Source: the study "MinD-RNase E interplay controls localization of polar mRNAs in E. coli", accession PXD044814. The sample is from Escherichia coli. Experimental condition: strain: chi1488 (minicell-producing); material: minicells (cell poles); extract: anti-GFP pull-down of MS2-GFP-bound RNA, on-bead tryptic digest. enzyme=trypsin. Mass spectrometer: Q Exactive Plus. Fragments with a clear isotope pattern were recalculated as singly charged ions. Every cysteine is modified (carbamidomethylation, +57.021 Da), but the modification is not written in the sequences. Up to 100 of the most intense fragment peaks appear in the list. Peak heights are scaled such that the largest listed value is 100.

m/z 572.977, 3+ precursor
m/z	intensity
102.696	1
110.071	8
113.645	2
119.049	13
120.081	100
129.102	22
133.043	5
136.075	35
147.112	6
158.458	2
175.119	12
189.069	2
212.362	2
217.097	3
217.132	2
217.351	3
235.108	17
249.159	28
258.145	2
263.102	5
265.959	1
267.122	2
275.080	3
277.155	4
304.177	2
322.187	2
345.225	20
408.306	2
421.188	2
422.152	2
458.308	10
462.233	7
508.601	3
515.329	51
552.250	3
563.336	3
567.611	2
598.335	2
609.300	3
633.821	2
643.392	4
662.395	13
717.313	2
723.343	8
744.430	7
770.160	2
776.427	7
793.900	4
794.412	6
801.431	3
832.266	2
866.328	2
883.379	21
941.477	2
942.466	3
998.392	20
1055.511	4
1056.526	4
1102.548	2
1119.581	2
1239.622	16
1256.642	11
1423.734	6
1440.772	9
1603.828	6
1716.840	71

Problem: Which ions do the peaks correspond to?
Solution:
120.081,imm. F
515.329,y5+
136.075,imm. Y
249.159,a2+
345.225,y3+
235.108,internal YA
1239.622,y12-NH3+
662.395,y6+
175.119,y1+
1256.642,y12+
458.308,y4+
1440.772,y14+
110.071,imm. H
462.233,b9-H2O++
776.427,y7+
1423.734,y14-NH3+
1603.828,y15+
793.900,y15-NH3++
277.155,b2+
1055.511,b10+
322.187,internal AIH
1119.581,y11+
1102.548,y11-NH3+
941.477,b9+
598.335,b5+

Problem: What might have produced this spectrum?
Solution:
1. LYAIHGTNANFGIGLR, very strong, 99%